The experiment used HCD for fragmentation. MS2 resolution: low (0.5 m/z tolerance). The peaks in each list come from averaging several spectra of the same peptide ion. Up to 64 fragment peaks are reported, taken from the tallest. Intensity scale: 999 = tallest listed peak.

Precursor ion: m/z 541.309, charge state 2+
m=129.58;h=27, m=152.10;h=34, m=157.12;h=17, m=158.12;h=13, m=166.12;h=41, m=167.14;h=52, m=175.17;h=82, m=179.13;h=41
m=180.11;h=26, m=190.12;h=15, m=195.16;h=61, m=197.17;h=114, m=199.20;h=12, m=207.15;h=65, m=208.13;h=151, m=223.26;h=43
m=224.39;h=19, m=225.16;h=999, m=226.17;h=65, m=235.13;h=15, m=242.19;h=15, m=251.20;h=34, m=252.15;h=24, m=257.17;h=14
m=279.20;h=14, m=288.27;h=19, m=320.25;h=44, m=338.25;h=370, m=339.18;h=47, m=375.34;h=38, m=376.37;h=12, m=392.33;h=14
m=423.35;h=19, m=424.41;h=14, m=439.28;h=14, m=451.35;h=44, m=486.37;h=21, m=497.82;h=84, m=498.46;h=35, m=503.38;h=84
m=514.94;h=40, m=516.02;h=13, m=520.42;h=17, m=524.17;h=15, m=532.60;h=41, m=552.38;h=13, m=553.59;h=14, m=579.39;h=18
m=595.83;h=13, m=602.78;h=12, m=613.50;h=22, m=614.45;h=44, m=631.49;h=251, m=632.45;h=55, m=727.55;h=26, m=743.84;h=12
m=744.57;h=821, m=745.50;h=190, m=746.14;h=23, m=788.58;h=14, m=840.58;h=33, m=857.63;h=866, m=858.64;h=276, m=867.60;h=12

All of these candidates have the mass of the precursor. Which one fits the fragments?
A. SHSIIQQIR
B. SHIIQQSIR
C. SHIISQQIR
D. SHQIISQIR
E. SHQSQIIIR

Choice B (SHIIQQSIR).

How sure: very strong
Identified fragments: {"b(2)": 225.16, "y(7)": 857.63, "y(6)": 744.57, "b(3)": 338.25, "y(7) isotope": 858.64, "y(5)": 631.49, "y(6) isotope": 745.50, "b(2)-NH3": 208.13, "a(2)": 197.17, "y(4)": 503.38, "y(8)++": 497.82, "y(1)": 175.17, "b(2)-H2O": 207.15, "y(5) isotope": 632.45, "b(3)-H2O": 320.25, "b(4)": 451.35, "y(5)-NH3": 614.45, "y(3)": 375.34, "y(7)-NH3": 840.58, "y(6)-NH3": 727.55, "y(5)-H2O": 613.50, "y(4)-NH3": 486.37, "y(3) isotope": 376.37}